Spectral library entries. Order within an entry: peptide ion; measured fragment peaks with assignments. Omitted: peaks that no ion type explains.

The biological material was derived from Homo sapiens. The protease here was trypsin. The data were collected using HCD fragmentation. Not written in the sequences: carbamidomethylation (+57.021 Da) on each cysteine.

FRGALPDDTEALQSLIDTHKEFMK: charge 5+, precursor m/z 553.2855
101.072 12 Imm-Q
102.056 8 Imm-E
110.072 6 Imm-H
120.082 19 Imm-F
129.103 12 y1-H2O
130.087 7 y1-NH3
147.114 14 y1
173.130 13 int(SL-CO)
201.124 9 int(SL)
213.088 20 int(PD)
278.154 5 y2
302.137 5 int(TEA)
328.116 19 int(PDD)
404.244 9 a4
425.222 6 y3
432.238 29 b4
460.738 8 y7++
478.236 7 b9-H2O++
487.248 18 b9++
517.328 34 a5
518.253 12 y8++
542.760 14 b10-H2O++
545.323 100 b5
558.209 9 int(PDDTE)
574.796 27 y9++
587.284 14 b11++
629.245 21 int(PDDTEA)
631.338 14 y10++
631.841 18 y10++ 13C
665.848 5 y11-H2O++
674.854 49 y11++
682.362 7 y5
729.879 12 y12-H2O++
730.373 36 y12-NH3++
738.885 17 y12++
740.374 11 b7-NH3
757.395 7 b7
795.432 9 y13++
819.427 5 y6
830.944 8 y14++
872.428 9 b8
886.456 6 y15-H2O++
920.469 8 y7
1035.504 16 y8
1148.589 8 y9
1173.568 8 b11
Match probability: 99%

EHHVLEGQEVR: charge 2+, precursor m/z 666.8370
110.071 65 Imm-H
175.119 27 y1
209.140 34 int(HV-CO)
237.135 33 int(HV)
249.098 22 b2-H2O
267.109 87 b2
274.188 34 y2
386.156 59 b3-H2O
404.167 49 b3
503.238 23 b4
533.784 59 y9++
588.312 35 y5
602.317 18 y10++
657.828 12 p-H2O++
717.351 48 y6
727.353 12 b6-H2O
830.437 100 y7
929.504 99 y8
1066.562 78 y9
Match probability: 99%

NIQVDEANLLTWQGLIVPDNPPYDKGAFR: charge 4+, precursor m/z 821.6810
101.072 14 Imm-Q
159.093 77 Imm-W
186.089 6 int(AN)
200.141 67 a2
213.088 6 int(PD)
227.177 7 int(LL)
228.136 32 b2
260.141 12 int(TW-CO)
284.198 39 int(GLI)
288.136 15 int(TW)
299.172 13 int(ANL)
315.147 16 int(WQ)
327.132 17 int(PDN)
356.195 30 b3
372.170 5 int(WQG)
383.268 10 int(GLIV)
412.258 8 int(ANLL)
416.195 9 int(TWQ)
455.264 12 b4
473.214 7 int(TWQG)
525.775 21 y9++
578.345 22 y5
582.796 17 y10++
680.323 13 y12-NH3++
688.837 100 y12++
738.371 38 y13++
753.346 12 b7-NH3
770.369 12 b7
794.915 16 y14++
795.415 21 y14++ 13C
867.391 6 b8-NH3
879.968 40 y16++
884.416 19 b8
935.484 12 y8-H2O
943.999 11 y17++
944.497 16 y17++ 13C
953.490 16 y8
980.479 9 b9-NH3
997.500 26 b9
1037.046 6 y18++
1050.544 37 y9
1087.565 10 y19++
1110.588 8 b10
1164.588 16 y10
1193.624 9 b11-H2O
1194.620 9 b11-H2O 13C
1211.634 7 b11
1279.616 6 y11
1359.644 6 y12-NH3
1376.668 81 y12
1475.741 9 y13
Match probability: 99%

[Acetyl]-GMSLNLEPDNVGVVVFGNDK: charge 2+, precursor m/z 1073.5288
104.053 18 Imm-M
120.081 18 Imm-F
147.112 14 y1
231.078 15 b2
256.166 10 int(VGV)
300.099 100 b3-H2O
315.163 16 int(SLN)
318.111 56 b3
357.174 14 int(NLE)
413.183 42 b4-H2O
431.200 29 b4
433.198 13 y4
483.217 10 int(PDNVG)
545.233 18 b5
580.266 34 y5
658.319 36 b6
679.334 19 y6
778.410 10 y7
877.479 14 y8
1359.672 36 y13
Match probability: 99%

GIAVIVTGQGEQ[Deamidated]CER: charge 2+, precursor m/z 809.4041
143.118 12 a2
171.113 19 b2
175.120 7 y1
242.150 92 b3
313.224 20 a4
341.219 86 b4
454.304 15 b5
779.301 51 y6
964.381 79 y8
1065.437 85 y9
1164.498 100 y10
1277.581 43 y11
Match probability: 98%